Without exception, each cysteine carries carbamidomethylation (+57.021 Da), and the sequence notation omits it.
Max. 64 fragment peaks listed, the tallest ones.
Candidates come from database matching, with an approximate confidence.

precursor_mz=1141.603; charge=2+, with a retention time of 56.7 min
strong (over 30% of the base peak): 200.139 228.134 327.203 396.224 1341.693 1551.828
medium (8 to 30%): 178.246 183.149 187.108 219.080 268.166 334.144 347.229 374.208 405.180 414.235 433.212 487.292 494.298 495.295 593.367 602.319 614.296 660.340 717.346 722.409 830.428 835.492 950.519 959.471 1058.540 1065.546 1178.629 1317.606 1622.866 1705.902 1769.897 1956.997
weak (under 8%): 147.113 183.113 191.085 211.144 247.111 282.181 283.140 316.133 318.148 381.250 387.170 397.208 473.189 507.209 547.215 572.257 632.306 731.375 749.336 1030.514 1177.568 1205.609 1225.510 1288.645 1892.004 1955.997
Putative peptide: NIVSVM[Oxidation]APIYIDDIEVFTVK
Chance of being right: 99%
Modified residues: oxidation on M6
Elemental formula: C105H168N22O32S
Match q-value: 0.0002
Precursor neutral mass: 2281.191 Da
Residues the ladder does not order: N1-I2, P8-I9, T18-V19
Marked peaks: y1 at 147.113 | y3 at 347.229 | y4 at 494.298 | y5 at 593.367 | y6 at 722.409 | y7 at 835.492 | y8 at 950.519 | y9 at 1065.546 | y10 at 1178.629 | y11 at 1341.693 | y13 at 1551.828 | y14 at 1622.866 | y15 at 1769.897 | y17 at 1955.997 | b2 at 228.134 | b3 at 327.203 | b4 at 414.235 | b6 at 660.340 | b7 at 731.375 | y15-CH4SO at 1705.902 | y17-CH4SO at 1892.004 | b4-H2O at 396.224 | b4-NH3 at 397.208 | b5-H2O at 495.295 | a2 at 200.139 | int PI-CO at 183.149 | int VS at 187.108 | int M[Oxidation]A-CO at 191.085 | int PI at 211.144 | int M[Oxidation]A at 219.080 | int VM[Oxidation] at 247.111 | int API at 282.181 | int M[Oxidation]AP at 316.133 | int VM[Oxidation]A at 318.148 | int SVM[Oxidation] at 334.144 | int PIY at 374.208 | int SVM[Oxidation]A at 405.180 | int VSVM[Oxidation] at 433.212 | int DDIE at 473.189 | int PIYI at 487.292 | int YIDD at 507.209 | int PIYID at 602.319 | int PIYIDD at 717.346 | y17 M+1 at 1956.997

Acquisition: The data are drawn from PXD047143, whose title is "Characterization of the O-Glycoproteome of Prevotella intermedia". Taxonomy: Prevotella intermedia ATCC 25611 = DSM 20706. Recorded for this sample: strain: ATCC 25611. Proteins were digested with trypsin. Mass spectrometer used: Orbitrap Fusion Lumos.